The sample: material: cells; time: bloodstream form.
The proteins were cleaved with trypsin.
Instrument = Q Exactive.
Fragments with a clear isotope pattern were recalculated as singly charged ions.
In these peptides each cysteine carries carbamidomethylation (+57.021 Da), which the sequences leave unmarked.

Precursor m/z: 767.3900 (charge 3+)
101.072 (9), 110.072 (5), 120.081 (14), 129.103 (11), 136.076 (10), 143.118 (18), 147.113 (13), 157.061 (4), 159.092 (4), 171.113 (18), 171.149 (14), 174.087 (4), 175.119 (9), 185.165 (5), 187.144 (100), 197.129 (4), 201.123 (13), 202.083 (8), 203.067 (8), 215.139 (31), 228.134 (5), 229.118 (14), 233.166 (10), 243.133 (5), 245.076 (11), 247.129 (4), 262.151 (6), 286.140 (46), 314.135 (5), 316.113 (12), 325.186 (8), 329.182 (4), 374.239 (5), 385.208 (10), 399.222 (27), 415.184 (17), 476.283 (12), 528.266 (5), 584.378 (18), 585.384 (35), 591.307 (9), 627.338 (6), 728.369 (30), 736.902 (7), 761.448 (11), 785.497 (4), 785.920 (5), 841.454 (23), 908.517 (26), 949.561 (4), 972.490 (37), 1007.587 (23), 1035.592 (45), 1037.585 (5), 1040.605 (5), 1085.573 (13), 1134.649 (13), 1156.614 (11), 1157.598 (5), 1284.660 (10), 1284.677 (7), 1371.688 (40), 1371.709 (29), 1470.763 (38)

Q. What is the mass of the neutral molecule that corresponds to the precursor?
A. (m/z − 1.00728) × 3 = 2299.148 Da.

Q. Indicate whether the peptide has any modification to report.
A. No, nothing to report.

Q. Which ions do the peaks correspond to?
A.
| m/z | ion |
|---|---|
| 175.119 | y_1 +R |
| 262.151 | y_2 +S |
| 476.283 | y_4 +TL |
| 591.307 | y_5 +D |
| 728.369 | y_6 +H |
| 841.454 | y_7 +I |
| 972.490 | y_8 +M |
| 1085.573 | y_9 +L |
| 1156.614 | y_10 +A |
| 1284.677 | y_12 +GA |
| 1371.709 | y_13 +S |
| 1470.763 | y_14 +V |
| 215.139 | b_2 +TL |
| 329.182 | b_3 +N |
| 197.129 | b_2-H2O |
| 187.144 | a_2 |
| 316.113 | internal DEA |
| 399.222 | internal EAVV |
| 415.184 | internal DEAV |
| 110.072 | H immonium |

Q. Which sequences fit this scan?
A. TLNSDEAVVSGAALMIHDTLSR
Match confidence: secure

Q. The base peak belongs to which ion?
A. The peak at m/z 187.144 is assigned to a_2, which represents the first 2 residues (TL), charge 1+, minus CO.

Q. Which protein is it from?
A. Heat shock protein, putative (Tb09.160.3090, Q38F93), residues 462 to 483.

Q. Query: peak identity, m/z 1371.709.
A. You are looking at y_13 at m/z 1371.709, which corresponds to the last 13 residues (SGAALMIHDTLSR), charge 1+.

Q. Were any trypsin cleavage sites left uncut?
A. None.